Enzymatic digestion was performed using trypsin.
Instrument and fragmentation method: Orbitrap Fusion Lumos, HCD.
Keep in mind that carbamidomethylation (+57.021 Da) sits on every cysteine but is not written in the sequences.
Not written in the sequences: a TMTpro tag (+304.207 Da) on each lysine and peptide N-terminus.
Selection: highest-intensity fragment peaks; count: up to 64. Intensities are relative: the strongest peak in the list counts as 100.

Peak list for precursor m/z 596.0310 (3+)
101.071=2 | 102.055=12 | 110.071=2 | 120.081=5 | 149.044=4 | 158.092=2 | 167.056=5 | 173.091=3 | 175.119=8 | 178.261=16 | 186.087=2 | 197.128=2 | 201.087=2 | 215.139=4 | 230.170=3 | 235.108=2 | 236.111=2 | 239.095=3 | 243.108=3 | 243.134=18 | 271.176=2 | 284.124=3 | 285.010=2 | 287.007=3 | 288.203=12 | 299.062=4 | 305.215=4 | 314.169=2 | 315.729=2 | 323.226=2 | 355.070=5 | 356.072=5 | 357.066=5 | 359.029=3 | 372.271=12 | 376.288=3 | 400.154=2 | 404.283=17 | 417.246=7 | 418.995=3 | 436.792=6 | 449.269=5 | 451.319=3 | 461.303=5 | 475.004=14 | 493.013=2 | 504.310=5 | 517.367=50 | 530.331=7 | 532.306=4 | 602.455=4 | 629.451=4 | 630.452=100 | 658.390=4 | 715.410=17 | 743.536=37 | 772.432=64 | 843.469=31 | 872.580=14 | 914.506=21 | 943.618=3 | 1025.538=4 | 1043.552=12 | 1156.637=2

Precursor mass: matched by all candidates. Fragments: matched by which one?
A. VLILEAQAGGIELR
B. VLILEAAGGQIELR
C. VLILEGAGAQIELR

Option B, VLILEAAGGQIELR. Compare the matched b and y ions: 15 for A, 17 for B and 13 for C.

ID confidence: 99%
Ions assigned:
- 630.452: b3
- 772.432: y7
- 517.367: b2
- 743.536: b4
- 843.469: y8
- 914.506: y9
- 243.134: internal LE
- 404.283: b1
- 715.410: y6
- 872.580: b5
- 288.203: y2
- 102.055: immonium E
- 1043.552: y10
- 175.119: y1
- 530.331: y4
- 417.246: y3
- 305.215: cleaved tag
- 215.139: internal LE-CO
- 1025.538: y10-H2O
- 602.455: a3
- 658.390: y5
- 243.108: internal GGQ
- 376.288: a1
- 173.091: internal EA-CO
- 943.618: b6
- 314.169: internal LEA
- 271.176: y2-NH3
- 158.092: y1-NH3
- 186.087: internal GQ
- 1156.637: y11
- 201.087: internal EA
- 101.071: immonium Q